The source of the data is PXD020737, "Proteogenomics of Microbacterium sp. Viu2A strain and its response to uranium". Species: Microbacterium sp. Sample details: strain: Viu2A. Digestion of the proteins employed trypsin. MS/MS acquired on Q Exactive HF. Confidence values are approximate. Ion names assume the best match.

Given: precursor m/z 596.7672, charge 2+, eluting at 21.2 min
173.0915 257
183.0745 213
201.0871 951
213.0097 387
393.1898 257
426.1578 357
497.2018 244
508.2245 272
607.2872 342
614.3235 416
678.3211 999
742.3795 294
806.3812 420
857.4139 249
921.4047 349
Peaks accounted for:
y6 678.3211
b2 201.0871
y8 806.3812
y6-CH4SO 614.3235
b5-H2O 426.1578
y9 921.4047
y5 607.2872
y8-CH4SO 742.3795
y4 508.2245
y3 393.1898
a2 173.0915
y9-CH4SO 857.4139
b6-H2O 497.2018
b2-H2O 183.0745
Best hit: EAADGAAVDAM[Oxidation]R, confident
Modifications: oxidation on M11
Error: +0.7 ppm
Cleavages seen: 7 of 11
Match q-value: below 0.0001
Measured neutral mass: 1191.520 Da